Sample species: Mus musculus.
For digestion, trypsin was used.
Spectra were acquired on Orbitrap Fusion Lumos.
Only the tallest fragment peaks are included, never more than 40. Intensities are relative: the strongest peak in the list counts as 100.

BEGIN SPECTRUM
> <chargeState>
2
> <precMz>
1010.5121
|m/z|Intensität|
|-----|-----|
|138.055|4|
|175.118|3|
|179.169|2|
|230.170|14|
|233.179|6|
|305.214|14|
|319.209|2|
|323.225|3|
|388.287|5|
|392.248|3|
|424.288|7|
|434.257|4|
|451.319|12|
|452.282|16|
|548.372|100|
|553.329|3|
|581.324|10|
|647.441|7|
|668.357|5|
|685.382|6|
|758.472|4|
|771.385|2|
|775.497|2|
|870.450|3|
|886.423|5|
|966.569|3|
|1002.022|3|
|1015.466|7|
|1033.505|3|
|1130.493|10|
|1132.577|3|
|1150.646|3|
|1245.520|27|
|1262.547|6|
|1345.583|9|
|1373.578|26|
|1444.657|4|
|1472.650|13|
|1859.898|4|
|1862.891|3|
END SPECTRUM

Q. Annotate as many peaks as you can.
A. y1 at 451.319; y2 at 548.372; y3 at 647.441; y4 at 775.497; b1 at 452.282; b2 at 581.324; b3 at 668.357; b4 at 886.423; b5 at 1015.466; b6 at 1130.493; b7 at 1245.520; b8 at 1373.578; b9 at 1472.650; y4-NH3 at 758.472; a1 at 424.288; a2 at 553.329; a8 at 1345.583; a9 at 1444.657; cleaved tag at 305.214

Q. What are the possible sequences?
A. [TMTpro]-FESW[Dioxidation]EDDQVPK[TMTpro]
Assignment confidence: 90%

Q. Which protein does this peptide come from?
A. Lipopolysaccharide-responsive and beige-like anchor protein (Lrba, Q9ESE1), residues 2281 to 2291.

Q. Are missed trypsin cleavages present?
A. No missed sites.

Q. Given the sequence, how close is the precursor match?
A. Calculated m/z: 1010.5114; error: +0.7 ppm.

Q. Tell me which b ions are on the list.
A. b1, b2, b3, b4, b5, b6, b7, b8 and b9.